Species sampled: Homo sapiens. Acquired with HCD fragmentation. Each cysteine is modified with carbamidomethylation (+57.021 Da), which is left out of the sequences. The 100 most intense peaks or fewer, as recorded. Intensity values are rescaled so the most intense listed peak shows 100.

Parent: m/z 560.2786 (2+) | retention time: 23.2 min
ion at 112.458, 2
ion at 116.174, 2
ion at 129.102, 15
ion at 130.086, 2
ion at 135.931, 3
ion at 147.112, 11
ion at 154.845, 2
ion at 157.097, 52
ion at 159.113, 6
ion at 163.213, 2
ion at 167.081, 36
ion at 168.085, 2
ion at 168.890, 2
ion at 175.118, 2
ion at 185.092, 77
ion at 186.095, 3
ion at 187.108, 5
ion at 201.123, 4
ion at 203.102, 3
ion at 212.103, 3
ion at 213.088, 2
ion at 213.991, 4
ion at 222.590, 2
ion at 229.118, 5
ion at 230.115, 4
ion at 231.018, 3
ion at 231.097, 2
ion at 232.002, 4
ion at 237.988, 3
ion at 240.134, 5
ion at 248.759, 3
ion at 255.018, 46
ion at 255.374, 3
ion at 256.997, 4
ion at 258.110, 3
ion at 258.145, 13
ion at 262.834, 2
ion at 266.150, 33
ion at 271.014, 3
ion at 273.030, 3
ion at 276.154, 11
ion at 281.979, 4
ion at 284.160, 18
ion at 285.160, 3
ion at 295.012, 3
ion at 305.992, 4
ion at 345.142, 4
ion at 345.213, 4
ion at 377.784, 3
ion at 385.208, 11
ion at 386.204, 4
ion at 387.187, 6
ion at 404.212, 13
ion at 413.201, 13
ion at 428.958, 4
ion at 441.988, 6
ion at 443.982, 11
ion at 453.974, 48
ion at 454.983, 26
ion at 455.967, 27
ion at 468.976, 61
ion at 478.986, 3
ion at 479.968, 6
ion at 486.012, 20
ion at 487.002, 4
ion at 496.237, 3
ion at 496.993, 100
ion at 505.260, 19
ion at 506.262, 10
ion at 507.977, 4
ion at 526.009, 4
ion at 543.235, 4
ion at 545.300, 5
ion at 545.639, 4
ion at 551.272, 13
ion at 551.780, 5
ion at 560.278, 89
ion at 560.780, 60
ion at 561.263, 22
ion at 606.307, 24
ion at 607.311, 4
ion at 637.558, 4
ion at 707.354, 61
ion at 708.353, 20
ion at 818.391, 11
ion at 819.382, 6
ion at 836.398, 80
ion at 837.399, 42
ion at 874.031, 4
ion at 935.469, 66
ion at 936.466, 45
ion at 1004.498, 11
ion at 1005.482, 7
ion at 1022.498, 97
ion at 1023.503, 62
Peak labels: 1022.498 -> y9, 560.278 -> parent^2+, 836.398 -> y7, 185.092 -> b2, 935.469 -> y8, 1023.503 -> y9 isotope, 707.354 -> y6, 560.780 -> parent^2+ isotope, 157.097 -> a2, 936.466 -> y8 isotope, 837.399 -> y7 isotope, 167.081 -> b2-H2O, 266.150 -> b3-H2O, 606.307 -> y5, 708.353 -> y6 isotope, 505.260 -> y4, 284.160 -> b3, 129.102 -> y1-H2O, 404.212 -> y3, 413.201 -> b4, 258.145 -> y2-H2O, 551.272 -> parent-H2O^2+, 147.112 -> y1, 385.208 -> a4, 276.154 -> y2, 818.391 -> y7-H2O, 506.262 -> y4 isotope, 387.187 -> y3-NH3, 159.113 -> SV-CO internal, 187.108 -> SV internal, 229.118 -> VE internal, 386.204 -> y3-H2O, 201.123 -> VE-CO internal, 607.311 -> y5 isotope, 230.115 -> TQ internal, 258.110 -> QE internal, 186.095 -> b2 isotope, 496.237 -> b5-H2O, 285.160 -> b3 isotope, 212.103 -> TQ-H2O internal, 203.102 -> TT internal, 231.097 -> ET internal, 130.086 -> y1-NH3, 213.088 -> ET-H2O internal, 168.085 -> b2-H2O isotope
Match: PSVETTTQEK
Probability: 99%
Modified residues: none
Theoretical neutral mass: 1118.5455 Da
Matched intensity: 67%
Bond coverage: 9 of 9
Protein match: Reticulon-1 (RTN1, Q16799)
Species: Homo sapiens